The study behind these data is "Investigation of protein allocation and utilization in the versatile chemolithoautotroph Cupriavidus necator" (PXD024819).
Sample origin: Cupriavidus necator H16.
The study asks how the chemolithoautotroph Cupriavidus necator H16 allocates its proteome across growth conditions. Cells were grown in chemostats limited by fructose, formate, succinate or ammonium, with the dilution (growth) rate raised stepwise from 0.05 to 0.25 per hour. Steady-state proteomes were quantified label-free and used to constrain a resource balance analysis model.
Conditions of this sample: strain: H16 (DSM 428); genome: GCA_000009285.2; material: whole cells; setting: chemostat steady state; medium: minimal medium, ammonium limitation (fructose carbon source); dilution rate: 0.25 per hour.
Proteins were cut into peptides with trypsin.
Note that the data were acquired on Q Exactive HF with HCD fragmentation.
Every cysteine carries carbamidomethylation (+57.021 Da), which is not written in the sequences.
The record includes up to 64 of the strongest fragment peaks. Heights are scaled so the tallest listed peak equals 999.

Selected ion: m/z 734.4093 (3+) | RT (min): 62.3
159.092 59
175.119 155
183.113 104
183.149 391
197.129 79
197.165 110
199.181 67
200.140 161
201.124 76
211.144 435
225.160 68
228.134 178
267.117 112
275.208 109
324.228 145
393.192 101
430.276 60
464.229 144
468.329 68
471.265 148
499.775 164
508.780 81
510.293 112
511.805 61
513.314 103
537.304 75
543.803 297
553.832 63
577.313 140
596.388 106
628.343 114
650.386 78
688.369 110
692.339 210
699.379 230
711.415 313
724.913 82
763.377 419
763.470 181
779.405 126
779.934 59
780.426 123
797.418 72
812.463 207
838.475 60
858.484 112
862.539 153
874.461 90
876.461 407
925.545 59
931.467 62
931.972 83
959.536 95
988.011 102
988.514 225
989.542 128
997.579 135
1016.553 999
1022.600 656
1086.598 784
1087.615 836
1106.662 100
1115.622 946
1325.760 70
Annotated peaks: 175.119 -> y1, 183.149 -> PL-CO internal, 197.129 -> VP internal, 211.144 -> PL internal, 324.228 -> PLL internal, 393.192 -> y3, 464.229 -> y4, 468.329 -> b4, 471.265 -> b8-H2O^2, 499.775 -> b9-H2O^2, 508.780 -> b9^2, 510.293 -> PLLAD internal, 511.805 -> y10-CH4SO^2, 513.314 -> y5-CH4SO, 543.803 -> y10^2, 577.313 -> y5, 596.388 -> b5, 628.343 -> y6-CH4SO, 692.339 -> y6, 699.379 -> y7-CH4SO, 711.415 -> b6, 763.377 -> y7, 812.463 -> y8-CH4SO, 858.484 -> b7, 876.461 -> y8, 925.545 -> y9-CH4SO, 959.536 -> b8, 989.542 -> y9, 1016.553 -> b9, 1022.600 -> y10-CH4SO, 1086.598 -> y10, 1115.622 -> b10, 1325.760 -> b12
Suggested sequence: RVVLQDFTGVPLLADLAAM[Oxidation]R (almost certain)
Chemical formula: C98H165N27O28S
Monoisotopic mass: 2200.2038 Da
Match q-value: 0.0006
Protein's organism: Cupriavidus necator
Measured neutral mass: 2200.206 Da
Cleavage: one end was not made by the enzyme